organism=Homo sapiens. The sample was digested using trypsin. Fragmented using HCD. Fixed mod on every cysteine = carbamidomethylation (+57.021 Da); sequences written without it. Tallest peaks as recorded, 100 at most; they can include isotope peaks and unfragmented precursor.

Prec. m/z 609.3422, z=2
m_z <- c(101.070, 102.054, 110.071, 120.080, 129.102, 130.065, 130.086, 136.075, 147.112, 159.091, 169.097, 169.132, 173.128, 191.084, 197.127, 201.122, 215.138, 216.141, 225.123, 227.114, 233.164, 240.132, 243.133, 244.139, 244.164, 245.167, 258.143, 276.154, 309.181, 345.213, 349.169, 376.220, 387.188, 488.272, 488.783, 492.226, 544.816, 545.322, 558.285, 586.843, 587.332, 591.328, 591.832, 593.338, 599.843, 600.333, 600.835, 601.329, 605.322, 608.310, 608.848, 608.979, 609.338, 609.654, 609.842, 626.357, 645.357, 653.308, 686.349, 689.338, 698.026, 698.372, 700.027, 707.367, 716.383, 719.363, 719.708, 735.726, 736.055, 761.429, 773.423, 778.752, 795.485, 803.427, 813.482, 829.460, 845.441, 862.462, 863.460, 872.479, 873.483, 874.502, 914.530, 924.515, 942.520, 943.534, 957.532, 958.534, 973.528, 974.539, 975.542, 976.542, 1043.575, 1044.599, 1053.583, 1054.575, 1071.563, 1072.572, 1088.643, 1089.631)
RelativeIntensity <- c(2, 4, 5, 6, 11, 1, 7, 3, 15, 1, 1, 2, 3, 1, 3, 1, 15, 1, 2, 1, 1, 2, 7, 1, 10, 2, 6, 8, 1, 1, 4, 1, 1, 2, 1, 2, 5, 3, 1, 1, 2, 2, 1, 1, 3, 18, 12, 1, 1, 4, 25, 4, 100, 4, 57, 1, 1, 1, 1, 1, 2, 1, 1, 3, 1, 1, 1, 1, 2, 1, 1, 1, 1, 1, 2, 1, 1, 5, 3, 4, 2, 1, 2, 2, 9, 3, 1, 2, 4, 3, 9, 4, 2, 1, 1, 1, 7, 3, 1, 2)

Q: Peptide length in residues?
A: 10 residues.

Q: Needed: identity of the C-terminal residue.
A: Lysine [K].

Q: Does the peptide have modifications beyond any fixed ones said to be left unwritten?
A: Negative.

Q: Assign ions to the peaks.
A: 147.112 y1, 276.154 y2, 492.226 y4, 605.322 y5, 862.462 y7, 975.542 y8, 488.272 y8 2+, 1088.643 y9, 544.816 y9 2+, 243.133 b2, 813.482 b7, 942.520 b8, 1071.563 b9, 129.102 y1-H2O, 130.086 y1-NH3, 258.143 y2-H2O, 387.188 y3-H2O, 845.441 y7-NH3, 957.532 y8-H2O, 958.534 y8-NH3, 225.123 b2-H2O, 924.515 b8-H2O, 102.054 a1, 215.138 a2, 914.530 a8, 1043.575 a9, 600.333 parent-H2O 2+, 609.338 parent 2+, 173.128 internal-LS-CO, 201.122 internal-LS, 216.141 a2 M+1, 545.322 y9 2+ M+1, 600.835 parent-H2O 2+ M+1, 609.842 parent 2+ M+1, 863.460 y7 M+1, 976.542 y8 M+1, 1072.572 b9 M+1

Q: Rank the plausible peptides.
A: ELLTRLSEEK
Probability correct: 99%
Competing matches: none in contention

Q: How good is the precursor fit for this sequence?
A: Theoretical m/z = 609.3404, thus error = +2.9 ppm.

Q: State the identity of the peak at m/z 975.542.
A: The peak at m/z 975.542 belongs to y8, i.e. the last 8 residues (LTRLSEEK), charge 1+.

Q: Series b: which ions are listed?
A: b2, b7, b8 and b9.